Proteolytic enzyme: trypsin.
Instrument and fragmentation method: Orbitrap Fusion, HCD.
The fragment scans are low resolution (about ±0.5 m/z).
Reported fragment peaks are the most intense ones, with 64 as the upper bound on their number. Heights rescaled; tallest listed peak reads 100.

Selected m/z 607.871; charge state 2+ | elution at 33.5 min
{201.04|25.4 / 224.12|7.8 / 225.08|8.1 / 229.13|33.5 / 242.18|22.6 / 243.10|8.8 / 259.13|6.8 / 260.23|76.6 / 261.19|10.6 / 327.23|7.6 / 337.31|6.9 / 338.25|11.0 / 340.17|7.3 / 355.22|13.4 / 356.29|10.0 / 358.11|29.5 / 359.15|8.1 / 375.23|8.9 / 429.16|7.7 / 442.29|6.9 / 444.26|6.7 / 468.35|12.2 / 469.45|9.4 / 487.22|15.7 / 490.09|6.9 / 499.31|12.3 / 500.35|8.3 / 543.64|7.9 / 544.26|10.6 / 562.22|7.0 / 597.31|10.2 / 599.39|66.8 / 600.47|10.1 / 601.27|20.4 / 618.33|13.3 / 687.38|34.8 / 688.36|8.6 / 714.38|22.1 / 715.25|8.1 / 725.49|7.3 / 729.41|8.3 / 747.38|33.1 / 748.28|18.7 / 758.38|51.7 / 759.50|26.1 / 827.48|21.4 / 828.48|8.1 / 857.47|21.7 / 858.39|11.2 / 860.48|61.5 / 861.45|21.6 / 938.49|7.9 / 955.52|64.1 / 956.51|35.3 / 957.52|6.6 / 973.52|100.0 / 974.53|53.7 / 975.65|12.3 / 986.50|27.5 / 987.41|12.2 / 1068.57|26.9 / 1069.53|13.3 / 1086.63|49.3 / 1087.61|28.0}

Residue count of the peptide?
Residue count: 10.

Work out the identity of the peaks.
y_2+ +LK = 260.23, y_3+ +D = 375.23, y_4+ +D = 490.09, y_5+ +K = 618.33, y_6+ +E = 747.38, y_7+ +I = 860.48, y_8+ +L = 973.52, y_8++ = 487.22, y_9+ +L = 1086.63, b_2+ +KL = 242.18, b_3+ +L = 355.22, b_4+ +I = 468.35, b_5+ +E = 597.31, b_6+ +K = 725.49, b_8+ +DD = 955.52, b_9+ +L = 1068.57, y_5-NH3+ = 601.27, y_6-H2O+ = 729.41, b_2-H2O+ = 224.12, b_2-NH3+ = 225.08, b_3-H2O+ = 337.31, b_3-NH3+ = 338.25, b_8-NH3+ = 938.49, a_3+ = 327.23, y_6+ M+1 = 748.28, y_7+ M+1 = 861.45, b_8+ M+1 = 956.51, y_8+ M+1 = 974.53, b_9+ M+1 = 1069.53, y_9+ M+1 = 1087.61

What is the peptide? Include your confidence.
KLLIEKDDLK (confidence 0.99)

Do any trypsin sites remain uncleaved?
2 in total, after K1 and K6.